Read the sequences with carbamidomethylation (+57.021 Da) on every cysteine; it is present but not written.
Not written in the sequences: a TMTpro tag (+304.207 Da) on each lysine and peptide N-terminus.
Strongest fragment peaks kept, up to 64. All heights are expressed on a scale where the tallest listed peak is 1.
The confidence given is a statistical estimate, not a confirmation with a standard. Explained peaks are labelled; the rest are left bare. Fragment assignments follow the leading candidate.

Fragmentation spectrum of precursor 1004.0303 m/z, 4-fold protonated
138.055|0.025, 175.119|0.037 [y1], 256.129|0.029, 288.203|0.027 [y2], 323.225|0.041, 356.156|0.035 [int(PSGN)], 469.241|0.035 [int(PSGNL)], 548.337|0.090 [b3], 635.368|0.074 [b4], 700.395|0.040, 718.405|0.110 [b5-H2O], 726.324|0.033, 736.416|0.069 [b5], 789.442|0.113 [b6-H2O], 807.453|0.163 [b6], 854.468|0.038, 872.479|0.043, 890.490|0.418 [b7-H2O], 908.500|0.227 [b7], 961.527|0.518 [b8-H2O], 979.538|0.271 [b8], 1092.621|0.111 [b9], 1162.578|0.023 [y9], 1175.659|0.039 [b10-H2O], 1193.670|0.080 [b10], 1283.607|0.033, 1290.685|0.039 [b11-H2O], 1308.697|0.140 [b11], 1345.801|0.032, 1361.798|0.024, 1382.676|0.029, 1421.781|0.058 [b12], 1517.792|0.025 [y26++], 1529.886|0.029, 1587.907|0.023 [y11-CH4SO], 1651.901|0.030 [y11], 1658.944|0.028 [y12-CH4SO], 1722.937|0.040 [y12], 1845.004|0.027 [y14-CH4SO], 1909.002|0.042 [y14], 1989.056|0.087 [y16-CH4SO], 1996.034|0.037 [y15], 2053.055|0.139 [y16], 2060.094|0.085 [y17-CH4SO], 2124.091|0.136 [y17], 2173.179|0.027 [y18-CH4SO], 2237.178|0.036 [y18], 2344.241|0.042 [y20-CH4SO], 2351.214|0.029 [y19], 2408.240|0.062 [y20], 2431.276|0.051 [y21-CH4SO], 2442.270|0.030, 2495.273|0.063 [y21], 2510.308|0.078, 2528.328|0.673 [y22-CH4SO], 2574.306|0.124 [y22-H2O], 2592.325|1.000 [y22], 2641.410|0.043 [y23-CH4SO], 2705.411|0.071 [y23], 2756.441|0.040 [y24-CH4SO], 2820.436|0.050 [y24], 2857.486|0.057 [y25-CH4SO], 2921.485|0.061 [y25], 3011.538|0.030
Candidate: SGVSTATAITDIPSGNLAGSGEAGKLEEVM(ox)QELR (high)
Mods: oxidation on M30 | Precursor mass error: +0.0 ppm | Intensity explained: 92% | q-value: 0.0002 | Measured neutral mass: 4012.092 Da | Order not shown by the fragments: S1-V3, G21-E22, G24-K25, L26-E32

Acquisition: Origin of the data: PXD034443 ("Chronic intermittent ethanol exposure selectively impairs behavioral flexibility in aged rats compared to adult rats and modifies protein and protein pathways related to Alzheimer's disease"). Sample origin: Rattus norvegicus. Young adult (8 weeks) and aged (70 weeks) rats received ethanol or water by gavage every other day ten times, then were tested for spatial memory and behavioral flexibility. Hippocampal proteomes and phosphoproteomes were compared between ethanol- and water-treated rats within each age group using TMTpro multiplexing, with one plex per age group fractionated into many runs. Sample conditions: material: hippocampus; time: aged (70 weeks old at start); tmt mix: ethanol gavage and water gavage rats; fraction: 20. Protease for the digest: trypsin. Data acquired on Q Exactive HF.